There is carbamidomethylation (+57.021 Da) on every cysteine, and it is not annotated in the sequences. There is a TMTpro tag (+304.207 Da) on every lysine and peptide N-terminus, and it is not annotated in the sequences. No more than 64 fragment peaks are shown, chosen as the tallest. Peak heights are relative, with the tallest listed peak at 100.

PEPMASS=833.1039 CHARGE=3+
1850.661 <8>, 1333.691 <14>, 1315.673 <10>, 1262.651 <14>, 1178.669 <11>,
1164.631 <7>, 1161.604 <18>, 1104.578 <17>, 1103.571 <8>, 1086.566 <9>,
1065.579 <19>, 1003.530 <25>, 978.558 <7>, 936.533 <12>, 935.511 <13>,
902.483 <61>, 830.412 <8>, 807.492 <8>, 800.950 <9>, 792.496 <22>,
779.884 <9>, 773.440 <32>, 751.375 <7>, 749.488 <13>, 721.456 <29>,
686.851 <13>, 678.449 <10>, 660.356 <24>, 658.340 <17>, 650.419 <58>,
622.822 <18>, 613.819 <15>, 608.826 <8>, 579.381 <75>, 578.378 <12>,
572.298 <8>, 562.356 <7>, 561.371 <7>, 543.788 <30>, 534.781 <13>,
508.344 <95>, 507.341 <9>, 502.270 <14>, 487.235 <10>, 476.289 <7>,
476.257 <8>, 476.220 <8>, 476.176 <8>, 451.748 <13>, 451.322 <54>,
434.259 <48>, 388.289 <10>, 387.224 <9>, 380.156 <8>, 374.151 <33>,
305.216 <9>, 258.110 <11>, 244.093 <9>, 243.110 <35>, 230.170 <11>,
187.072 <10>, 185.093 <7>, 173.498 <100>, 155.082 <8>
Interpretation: EPELETTGTAGEGEAAAAGK (prob. 0.99)
Formula: C93[13C]14H175N23[15N]4O40 | Explained intensity: 54% | Cleavages seen: 16 of 19 | Protein match: ATP-dependent RNA helicase DDX51 (Ddx51, Q6P9R1) | Stretches of unproven order: P2-E3, G11-E12, G13-E14
Ion assignments:
508.344  y2+
579.381  y3+
902.483  b5+
650.419  y4+
451.322  y1+
434.259  b1+
773.440  b4+
721.456  y5+
1003.530  b6+
660.356  b3+
792.496  y6+
1161.604  b8+
1104.578  b7+
1262.651  b9+
1333.691  b10+
258.110  int AGE
1315.673  b10-H2O+
187.072  int GE
305.216  tag ion
244.093  int GEG
1086.566  b7-H2O+
562.356  y3-NH3+
561.371  y3-H2O+
1164.631  y10+
978.558  y8+

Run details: Organism: Mus musculus. Cleavage enzyme: trypsin. Peptides were fragmented with HCD and the spectra were recorded on Orbitrap Fusion.